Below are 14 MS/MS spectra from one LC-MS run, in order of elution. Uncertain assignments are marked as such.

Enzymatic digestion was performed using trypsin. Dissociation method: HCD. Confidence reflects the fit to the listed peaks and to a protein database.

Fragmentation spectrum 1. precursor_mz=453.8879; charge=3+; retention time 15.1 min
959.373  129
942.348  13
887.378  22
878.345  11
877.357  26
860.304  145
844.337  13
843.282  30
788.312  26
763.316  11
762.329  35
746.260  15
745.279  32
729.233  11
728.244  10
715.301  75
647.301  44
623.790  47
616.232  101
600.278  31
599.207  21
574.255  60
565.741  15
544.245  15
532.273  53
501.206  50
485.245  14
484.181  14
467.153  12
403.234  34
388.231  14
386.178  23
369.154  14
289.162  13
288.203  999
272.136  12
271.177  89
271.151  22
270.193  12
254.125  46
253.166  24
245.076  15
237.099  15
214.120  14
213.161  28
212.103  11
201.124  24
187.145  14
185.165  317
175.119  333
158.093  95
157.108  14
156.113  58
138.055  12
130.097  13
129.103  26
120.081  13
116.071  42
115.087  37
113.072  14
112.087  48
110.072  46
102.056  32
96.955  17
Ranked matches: {"LVNRDDDEDLR": "almost certain"}
Peak identities:
102.056 → immonium E
112.087 → immonium R-NH3
157.108 → y1-H2O
158.093 → y1-NH3
175.119 → y1
185.165 → a2
213.161 → b2
214.120 → VN internal
245.076 → DE internal
270.193 → y2-H2O
271.151 → NR internal
271.177 → y2-NH3
272.136 → RD internal
288.203 → y2
386.178 → NRD internal
403.234 → y3
485.245 → VNRD internal
501.206 → NRDD internal
532.273 → y4
565.741 → y9-NH3(2+)
574.255 → y9(2+)
623.790 → y10(2+)
647.301 → y5
762.329 → y6
877.357 → y7

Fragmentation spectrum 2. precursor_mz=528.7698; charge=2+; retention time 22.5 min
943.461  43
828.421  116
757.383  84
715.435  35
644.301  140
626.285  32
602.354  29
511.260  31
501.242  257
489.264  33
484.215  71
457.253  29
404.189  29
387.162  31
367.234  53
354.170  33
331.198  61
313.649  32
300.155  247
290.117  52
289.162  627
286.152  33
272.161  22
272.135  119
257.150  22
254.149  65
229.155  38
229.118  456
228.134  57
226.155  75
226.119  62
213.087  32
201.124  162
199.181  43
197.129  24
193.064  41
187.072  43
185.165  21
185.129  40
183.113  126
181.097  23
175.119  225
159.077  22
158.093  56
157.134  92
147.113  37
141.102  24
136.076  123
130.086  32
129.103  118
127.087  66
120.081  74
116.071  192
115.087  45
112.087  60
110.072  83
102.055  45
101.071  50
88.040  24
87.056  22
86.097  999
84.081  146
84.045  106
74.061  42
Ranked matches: {"LDALE[Methyl]PDNR": "highly likely"}
Peak identities:
86.097 → immonium L/I
87.056 → immonium N
88.040 → immonium D
112.087 → immonium R-NH3
157.134 → AL-CO internal
158.093 → y1-NH3
159.077 → DA-CO internal
175.119 → y1
185.129 → AL internal
187.072 → DA internal
201.124 → a2
213.087 → PD internal
229.118 → b2
229.155 → LE[Methyl]-CO internal
257.150 → LE[Methyl] internal
272.135 → y2-NH3
272.161 → a3
289.162 → y2
300.155 → b3
313.649 → y5-H2O(2+)
387.162 → y3-NH3
404.189 → y3
484.215 → y4-NH3
501.242 → y4
626.285 → y5-H2O
644.301 → y5
757.383 → y6
828.421 → y7

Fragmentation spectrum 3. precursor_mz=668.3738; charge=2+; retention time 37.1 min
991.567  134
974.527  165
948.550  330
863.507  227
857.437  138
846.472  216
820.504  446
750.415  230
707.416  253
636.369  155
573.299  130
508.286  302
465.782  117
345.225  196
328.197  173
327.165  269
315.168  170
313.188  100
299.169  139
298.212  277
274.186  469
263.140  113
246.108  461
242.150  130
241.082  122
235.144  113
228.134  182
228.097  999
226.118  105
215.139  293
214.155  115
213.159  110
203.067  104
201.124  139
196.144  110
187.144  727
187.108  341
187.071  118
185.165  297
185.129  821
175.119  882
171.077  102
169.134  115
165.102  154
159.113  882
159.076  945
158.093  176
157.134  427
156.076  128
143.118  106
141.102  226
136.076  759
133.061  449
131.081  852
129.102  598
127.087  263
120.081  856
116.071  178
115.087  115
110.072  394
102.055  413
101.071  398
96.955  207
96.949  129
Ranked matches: {"SASVQLAK[Carbamyl]YGIR": "highly likely"}
Peak identities:
101.071 → immonium Q
131.081 → a2
136.076 → immonium Y
158.093 → y1-NH3
159.076 → b2
175.119 → y1
228.097 → b3-H2O
246.108 → b3
313.188 → QLA internal
315.168 → SVQ internal
327.165 → b4-H2O
328.197 → y3-NH3
345.225 → y3
508.286 → y4
863.507 → y7
991.567 → y8

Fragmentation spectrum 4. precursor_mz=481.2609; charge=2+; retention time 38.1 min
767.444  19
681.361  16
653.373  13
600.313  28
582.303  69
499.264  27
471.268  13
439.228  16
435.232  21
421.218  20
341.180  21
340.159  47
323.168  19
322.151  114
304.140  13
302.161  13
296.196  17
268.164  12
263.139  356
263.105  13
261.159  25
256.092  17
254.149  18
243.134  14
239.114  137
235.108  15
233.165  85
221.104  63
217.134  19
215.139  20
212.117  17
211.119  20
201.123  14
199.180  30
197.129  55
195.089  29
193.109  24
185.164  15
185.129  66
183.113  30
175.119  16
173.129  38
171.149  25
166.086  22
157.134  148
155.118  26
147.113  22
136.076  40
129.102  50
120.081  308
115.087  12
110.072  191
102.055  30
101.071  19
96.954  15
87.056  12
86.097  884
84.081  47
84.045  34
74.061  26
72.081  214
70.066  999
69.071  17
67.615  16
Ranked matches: {"FITHTVPF": "about even"}
Peak identities:
70.066 → immonium P
72.081 → immonium V
74.061 → immonium T
86.097 → immonium L/I
110.072 → immonium H
120.081 → immonium F
166.086 → y1
173.129 → TV-CO internal
183.113 → TV-H2O internal
197.129 → VP internal
201.123 → TV internal
211.119 → TH-CO internal
215.139 → IT internal
221.104 → TH-H2O internal
233.165 → a2
239.114 → TH internal
261.159 → b2
263.139 → y2
322.151 → THT-H2O internal
340.159 → THT internal
435.232 → HTVP internal
439.228 → THTV internal
471.268 → a4
499.264 → b4
582.303 → b5-H2O
600.313 → b5

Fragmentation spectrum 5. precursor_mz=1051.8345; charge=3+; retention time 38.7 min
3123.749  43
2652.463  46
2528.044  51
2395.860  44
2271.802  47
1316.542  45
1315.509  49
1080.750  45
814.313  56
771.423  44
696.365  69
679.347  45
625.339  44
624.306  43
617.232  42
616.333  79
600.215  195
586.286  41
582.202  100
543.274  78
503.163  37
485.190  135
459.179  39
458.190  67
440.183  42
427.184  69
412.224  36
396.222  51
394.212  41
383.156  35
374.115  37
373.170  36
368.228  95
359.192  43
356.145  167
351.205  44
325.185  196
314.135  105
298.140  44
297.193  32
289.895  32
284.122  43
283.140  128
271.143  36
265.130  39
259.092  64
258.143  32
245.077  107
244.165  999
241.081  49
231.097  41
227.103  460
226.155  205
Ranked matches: {"APNLSNVGAKPESSGIAPEEEDVDETGVDPK with an M+2 precursor": "about even"}
Peak identities:
226.155 → y2-H2O
244.165 → y2
258.143 → y5(2+)
265.130 → b3-H2O
283.140 → b3
297.193 → AKP internal
298.140 → APE internal
314.135 → PES internal
325.185 → PNL internal
356.145 → PEE internal
359.192 → y3
368.228 → a4
373.170 → TGVD internal
396.222 → b4
427.184 → APEE internal
458.190 → PESSG internal
485.190 → PEEE internal
503.163 → EEED internal
600.215 → PEEED internal
616.333 → y6
679.347 → b7-NH3
696.365 → b7

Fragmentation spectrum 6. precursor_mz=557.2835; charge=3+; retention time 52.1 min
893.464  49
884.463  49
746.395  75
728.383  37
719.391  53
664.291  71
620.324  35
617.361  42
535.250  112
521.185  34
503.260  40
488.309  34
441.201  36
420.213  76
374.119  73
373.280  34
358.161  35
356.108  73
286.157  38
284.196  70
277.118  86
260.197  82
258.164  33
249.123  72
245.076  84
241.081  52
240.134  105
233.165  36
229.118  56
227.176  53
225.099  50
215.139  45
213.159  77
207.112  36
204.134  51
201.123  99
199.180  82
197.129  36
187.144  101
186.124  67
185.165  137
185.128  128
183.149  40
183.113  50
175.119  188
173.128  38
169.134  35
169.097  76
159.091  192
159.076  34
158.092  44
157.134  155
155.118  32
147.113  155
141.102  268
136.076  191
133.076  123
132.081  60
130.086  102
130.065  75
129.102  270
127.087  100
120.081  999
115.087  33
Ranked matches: {"[Carbamidomethyl]-KAYDELFEEDLLK": "about even", "K[Carbamidomethyl]AYDELFEEDLLK": "less likely"}
The fragments leave the site open.
Peak identities for the first candidate:
120.081 → b2-H2O(2+)
129.102 → y1-H2O
130.086 → y1-NH3
136.076 → immonium Y
147.113 → y1
186.124 → b1
187.144 → y3(2+)
240.134 → b2-NH3
260.197 → y2
356.108 → EED-H2O internal
358.161 → DEL internal
373.280 → y3
374.119 → EED internal
488.309 → y4
521.185 → FEED internal
535.250 → b4
664.291 → b5
728.383 → y6-H2O
746.395 → y6
893.464 → y7

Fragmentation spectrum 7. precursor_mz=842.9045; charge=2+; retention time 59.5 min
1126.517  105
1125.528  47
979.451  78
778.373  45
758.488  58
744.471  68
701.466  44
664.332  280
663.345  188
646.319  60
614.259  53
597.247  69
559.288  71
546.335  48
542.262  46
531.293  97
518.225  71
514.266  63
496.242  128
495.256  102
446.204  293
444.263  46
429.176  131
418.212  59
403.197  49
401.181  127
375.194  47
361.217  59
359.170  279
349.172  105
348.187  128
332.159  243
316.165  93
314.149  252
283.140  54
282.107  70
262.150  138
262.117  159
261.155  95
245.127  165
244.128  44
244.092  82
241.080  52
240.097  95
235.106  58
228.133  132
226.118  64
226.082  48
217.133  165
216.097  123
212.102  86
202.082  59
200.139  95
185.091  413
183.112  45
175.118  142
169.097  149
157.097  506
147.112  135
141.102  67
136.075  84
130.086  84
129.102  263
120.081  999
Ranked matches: {"SPFNIFSNN[Deamidated]PAFSNK": "more likely than not", "SPFNIFSN[Deamidated]NPAFSNK": "less likely"}
The fragments leave the site open.
Peak identities for the first candidate:
120.081 → immonium F
129.102 → y1-H2O
130.086 → y1-NH3
141.102 → PA-CO internal
147.112 → y1
157.097 → a2
169.097 → PA internal
185.091 → b2
200.139 → NI-CO internal
202.082 → SN internal
217.133 → PF-CO internal
228.133 → NI internal
235.106 → FS internal
244.128 → y2-NH3
245.127 → PF internal
261.155 → y2
262.117 → FN internal
314.149 → b3-H2O
316.165 → PAF internal
332.159 → b3
348.187 → y3
359.170 → PFN internal
403.197 → PAFS internal
429.176 → b4-NH3
446.204 → b4
495.256 → y4
531.293 → a5
542.262 → b5-NH3
559.288 → b5
646.319 → y6-NH3
663.345 → y6
778.373 → y7
979.451 → y9
1126.517 → y10

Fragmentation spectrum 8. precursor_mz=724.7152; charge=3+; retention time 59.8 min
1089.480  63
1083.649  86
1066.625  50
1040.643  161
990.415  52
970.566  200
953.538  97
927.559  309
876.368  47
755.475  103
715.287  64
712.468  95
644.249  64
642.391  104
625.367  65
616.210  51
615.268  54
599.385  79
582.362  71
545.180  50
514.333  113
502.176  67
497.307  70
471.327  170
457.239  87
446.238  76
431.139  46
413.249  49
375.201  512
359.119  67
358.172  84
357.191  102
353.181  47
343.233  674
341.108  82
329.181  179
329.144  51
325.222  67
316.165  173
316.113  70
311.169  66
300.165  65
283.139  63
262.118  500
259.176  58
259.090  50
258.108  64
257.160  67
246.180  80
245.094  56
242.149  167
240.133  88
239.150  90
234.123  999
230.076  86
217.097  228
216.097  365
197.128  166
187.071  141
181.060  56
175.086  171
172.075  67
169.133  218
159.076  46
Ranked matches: {"NFLAGEEDNVISQIQK[Carbamyl]PVK": "highly likely"}
Peak identities:
159.076 → GE-CO internal
169.133 → PV-CO internal
187.071 → GE internal
197.128 → PV internal
216.097 → SQ internal
230.076 → DN internal
234.123 → a2
242.149 → QI internal
245.094 → b2-NH3
246.180 → y2
258.108 → AGE internal
259.090 → EE internal
262.118 → b2
300.165 → QK[Carbamyl] internal
311.169 → ISQ-H2O internal
316.113 → GEE internal
325.222 → y3-H2O
329.144 → DNV internal
329.181 → ISQ internal
341.108 → EDN-H2O internal
343.233 → y3
357.191 → b3-H2O
358.172 → b3-NH3
359.119 → EDN internal
375.201 → b3
413.249 → IQK[Carbamyl] internal
431.139 → GEED internal
446.238 → b4
457.239 → SQIQ internal
497.307 → y4-NH3
514.333 → y4
625.367 → y5-NH3
642.391 → y5
755.475 → y6
876.368 → b8
953.538 → y8-NH3
970.566 → y8
990.415 → b9
1066.625 → y9-NH3
1083.649 → y9
1089.480 → b10

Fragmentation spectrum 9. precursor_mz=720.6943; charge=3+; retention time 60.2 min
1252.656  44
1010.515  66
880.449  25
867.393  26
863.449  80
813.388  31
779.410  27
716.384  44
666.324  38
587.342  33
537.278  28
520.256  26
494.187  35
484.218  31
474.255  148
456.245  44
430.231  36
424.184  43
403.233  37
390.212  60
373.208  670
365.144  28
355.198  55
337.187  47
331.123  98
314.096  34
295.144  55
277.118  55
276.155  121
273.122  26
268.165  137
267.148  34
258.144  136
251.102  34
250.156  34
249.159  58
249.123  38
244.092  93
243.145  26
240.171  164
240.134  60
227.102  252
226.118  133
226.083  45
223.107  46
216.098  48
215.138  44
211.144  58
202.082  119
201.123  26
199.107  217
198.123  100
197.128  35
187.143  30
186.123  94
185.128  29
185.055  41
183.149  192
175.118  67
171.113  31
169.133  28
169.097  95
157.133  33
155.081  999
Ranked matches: {"GPIYSNEFGK[Carbamidomethyl]FFEITPEK": "more likely than not"}
Peak identities:
155.081 → b2
171.113 → TP-CO internal
183.149 → PI-CO internal
187.143 → IT-CO internal
197.128 → IT-H2O internal
199.107 → TP internal
202.082 → SN internal
211.144 → PI internal
215.138 → IT internal
216.098 → NE-CO internal
223.107 → YS-CO internal
226.083 → NE-H2O internal
227.102 → PE internal
240.171 → a3
243.145 → GK[Carbamidomethyl] internal
244.092 → NE internal
249.123 → EF-CO internal
250.156 → b3-H2O
251.102 → YS internal
258.144 → y2-H2O
267.148 → FF-CO internal
268.165 → b3
276.155 → y2
277.118 → EF internal
295.144 → FF internal
331.123 → SNE internal
355.198 → y3-H2O
365.144 → YSN internal
373.208 → y3
390.212 → FGK[Carbamidomethyl] internal
424.184 → FFE internal
456.245 → y4-H2O
474.255 → y4
494.187 → YSNE internal
537.278 → FGK[Carbamidomethyl]F internal
587.342 → y5
716.384 → y6
813.388 → y13-NH3(2+)
863.449 → y7
1010.515 → y8
1252.656 → y10

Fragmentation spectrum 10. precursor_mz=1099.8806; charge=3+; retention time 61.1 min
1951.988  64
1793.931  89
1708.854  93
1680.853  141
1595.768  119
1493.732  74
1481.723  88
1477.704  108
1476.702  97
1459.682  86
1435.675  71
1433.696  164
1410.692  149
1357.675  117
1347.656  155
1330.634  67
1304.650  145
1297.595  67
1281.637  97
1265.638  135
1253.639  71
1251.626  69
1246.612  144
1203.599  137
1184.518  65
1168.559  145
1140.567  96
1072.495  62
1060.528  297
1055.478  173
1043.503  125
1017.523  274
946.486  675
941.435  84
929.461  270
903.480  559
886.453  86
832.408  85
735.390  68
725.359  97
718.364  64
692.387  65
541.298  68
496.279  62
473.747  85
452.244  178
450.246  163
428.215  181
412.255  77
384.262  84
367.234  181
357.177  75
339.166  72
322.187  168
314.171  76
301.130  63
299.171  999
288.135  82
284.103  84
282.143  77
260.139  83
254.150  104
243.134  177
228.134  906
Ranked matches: {"LNALEPDNRIESEGGLIETWNPNNK[Carbamyl]QFR": "highly likely"}
Peak identities:
228.134 → b2
243.134 → LE internal
260.139 → TW-CO internal
282.143 → b3-NH3
288.135 → TW internal
299.171 → b3
301.130 → WN internal
314.171 → ALE internal
322.187 → y2
357.177 → EGGL internal
384.262 → a4
412.255 → b4
428.215 → NALE internal
450.246 → y3
473.747 → y7(2+)
541.298 → b5
718.364 → y5-NH3
725.359 → PDNRIE internal
735.390 → y5
832.408 → y6-NH3
929.461 → y7-NH3
946.486 → y7
1043.503 → y8-NH3
1060.528 → y8
1246.612 → y9
1265.638 → b11
1330.634 → y22(2+)
1347.656 → y10
1459.682 → y11-NH3
1476.702 → y11
1477.704 → y11 13C
1481.723 → b13
1595.768 → b15
1680.853 → a16
1708.854 → b16

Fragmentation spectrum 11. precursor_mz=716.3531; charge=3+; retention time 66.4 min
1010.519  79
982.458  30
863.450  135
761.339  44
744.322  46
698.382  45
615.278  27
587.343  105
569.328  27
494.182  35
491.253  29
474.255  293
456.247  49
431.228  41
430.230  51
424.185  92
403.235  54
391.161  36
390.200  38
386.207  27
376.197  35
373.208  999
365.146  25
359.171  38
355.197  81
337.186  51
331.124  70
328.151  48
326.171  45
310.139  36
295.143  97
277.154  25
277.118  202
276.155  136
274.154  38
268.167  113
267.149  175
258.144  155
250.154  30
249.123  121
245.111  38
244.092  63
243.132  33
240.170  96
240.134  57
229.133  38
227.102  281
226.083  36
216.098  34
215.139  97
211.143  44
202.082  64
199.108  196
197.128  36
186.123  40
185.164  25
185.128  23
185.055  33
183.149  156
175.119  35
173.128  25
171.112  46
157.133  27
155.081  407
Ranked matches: {"GSQISSNNFGKFYEITPEK with an M+1 precursor": "more likely than not"}
Peak identities:
258.144 → y2-H2O
276.155 → y2
310.139 → TPE-H2O internal
328.151 → TPE internal
355.197 → y3-H2O
373.208 → y3
386.207 → b4
456.247 → y4-H2O
474.255 → y4
569.328 → y5-H2O
587.343 → y5

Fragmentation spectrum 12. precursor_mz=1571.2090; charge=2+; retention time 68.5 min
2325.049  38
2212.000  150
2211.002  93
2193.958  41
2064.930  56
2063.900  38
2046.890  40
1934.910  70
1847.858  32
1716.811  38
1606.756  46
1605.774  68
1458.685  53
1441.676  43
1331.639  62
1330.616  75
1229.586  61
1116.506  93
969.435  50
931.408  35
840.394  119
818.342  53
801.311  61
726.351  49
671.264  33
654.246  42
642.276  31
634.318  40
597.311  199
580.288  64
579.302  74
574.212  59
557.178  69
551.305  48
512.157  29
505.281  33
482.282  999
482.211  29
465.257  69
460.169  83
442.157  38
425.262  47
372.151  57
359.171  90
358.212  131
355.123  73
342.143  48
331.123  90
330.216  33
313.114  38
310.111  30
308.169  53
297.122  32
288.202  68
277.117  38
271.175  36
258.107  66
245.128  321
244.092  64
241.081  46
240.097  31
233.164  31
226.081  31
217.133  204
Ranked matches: {"SDQENPFIFESNQFQTLFENEN[Deamidated]GHIR": "almost certain"}
Peak identities:
217.133 → PF-CO internal
240.097 → QE-H2O internal
244.092 → DQ internal
245.128 → PF internal
258.107 → QE internal
271.175 → y2-NH3
277.117 → FE internal
288.202 → y2
308.169 → GHI internal
313.114 → b3-H2O
331.123 → b3
358.212 → PFI internal
359.171 → NPF internal
372.151 → QEN internal
425.262 → y3
442.157 → b4-H2O
460.169 → b4
465.257 → y4-NH3
482.282 → y4
505.281 → PFIF internal
557.178 → b5-NH3
574.212 → b5
580.288 → y5-NH3
597.311 → y5
634.318 → PFIFE internal
654.246 → b6-NH3
671.264 → b6
726.351 → y6
801.311 → b7-NH3
818.342 → b7
840.394 → y7
931.408 → b8
969.435 → y8
1116.506 → y9
1229.586 → y10
1330.616 → y11
1441.676 → y12-NH3
1458.685 → y12
1605.774 → y13
1716.811 → y14-NH3
1847.858 → y15
1934.910 → y16
2046.890 → y17-NH3
2193.958 → y18-NH3
2211.002 → y18
2212.000 → y18 13C

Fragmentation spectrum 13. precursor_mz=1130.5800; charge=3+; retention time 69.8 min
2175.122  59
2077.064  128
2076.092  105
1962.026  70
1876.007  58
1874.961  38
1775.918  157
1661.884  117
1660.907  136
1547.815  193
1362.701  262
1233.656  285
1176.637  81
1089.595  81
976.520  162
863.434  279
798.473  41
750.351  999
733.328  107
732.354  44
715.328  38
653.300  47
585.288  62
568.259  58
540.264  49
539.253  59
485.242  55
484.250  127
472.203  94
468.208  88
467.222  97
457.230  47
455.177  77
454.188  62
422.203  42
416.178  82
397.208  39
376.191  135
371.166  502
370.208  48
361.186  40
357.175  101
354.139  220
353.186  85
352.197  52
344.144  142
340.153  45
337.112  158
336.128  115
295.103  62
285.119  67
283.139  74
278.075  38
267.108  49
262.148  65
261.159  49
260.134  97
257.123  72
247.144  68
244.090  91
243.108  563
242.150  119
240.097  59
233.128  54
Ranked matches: {"NQQLQDLDLFVNSVDLK[Carbamidomethyl]EGSLLLPNYNSR": "about even", "NQQLQDLDIFVNSVDIK[Carbamidomethyl]EGSLLLPNYNSR": "about even"}
The sequence fits with Ile and with Leu.
Peak identities for the first candidate:
242.150 → QL internal
243.108 → b2
244.090 → QD internal
247.144 → FV internal
257.123 → QQ internal
261.159 → LF internal
262.148 → y2
344.144 → DLD internal
354.139 → b3-NH3
357.175 → LQD internal
361.186 → FVN internal
370.208 → QQL internal
371.166 → b3
376.191 → y3
416.178 → NSVD internal
457.230 → DLDL internal
467.222 → b4-NH3
472.203 → QDLD internal
484.250 → b4
539.253 → y4
653.300 → y5
733.328 → y6-NH3
750.351 → y6
863.434 → y7
976.520 → y8
1089.595 → y9
1176.637 → y10
1233.656 → y11
1362.701 → y12
1547.815 → y13
1660.907 → y14
1775.918 → y15
1962.026 → y17
2076.092 → y18
2175.122 → y19

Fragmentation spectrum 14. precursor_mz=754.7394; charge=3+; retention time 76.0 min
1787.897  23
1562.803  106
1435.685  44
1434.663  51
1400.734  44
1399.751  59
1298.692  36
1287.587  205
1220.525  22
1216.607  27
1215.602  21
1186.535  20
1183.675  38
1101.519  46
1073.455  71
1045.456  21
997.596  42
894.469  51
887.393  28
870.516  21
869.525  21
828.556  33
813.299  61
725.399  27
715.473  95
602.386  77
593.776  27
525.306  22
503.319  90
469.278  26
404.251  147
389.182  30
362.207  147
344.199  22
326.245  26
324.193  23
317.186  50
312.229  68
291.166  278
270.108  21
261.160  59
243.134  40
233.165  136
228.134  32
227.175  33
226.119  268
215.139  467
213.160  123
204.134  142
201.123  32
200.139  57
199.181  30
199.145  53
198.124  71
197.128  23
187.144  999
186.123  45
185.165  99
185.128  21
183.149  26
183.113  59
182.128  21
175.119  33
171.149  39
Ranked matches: {"TLFLPQYTDADFILVVLSGK, carrying a sodium ion in place of a proton (+21.982 Da) at an undetermined site": "about even", "TIFLPQYTDADFILVVLSGK and a sodium ion in place of a proton (+21.982 Da), position not fixed by the fragments": "about even"}
The sequence fits with Ile and with Leu.
Peak identities for the first candidate:
171.149 → VV-CO internal
183.113 → LS-H2O internal
185.165 → LV-CO internal
186.123 → y2-H2O
187.144 → a2
197.128 → b2-H2O
198.124 → PQ-CO internal
199.145 → VV internal
199.181 → IL-CO internal
201.123 → LS internal
204.134 → y2
213.160 → LV internal
215.139 → b2
226.119 → PQ internal
227.175 → IL internal
233.165 → LF-CO internal
261.160 → LF internal
291.166 → y3
312.229 → LVV internal
326.245 → ILV internal
344.199 → b3-H2O
362.207 → b3
389.182 → PQY internal
404.251 → y4
503.319 → y5
602.386 → y6
715.473 → y7
828.556 → y8
894.469 → y16(2+)
1183.675 → y11
1287.587 → b11
1298.692 → y12
1399.751 → y13
1434.663 → b12
1562.803 → y14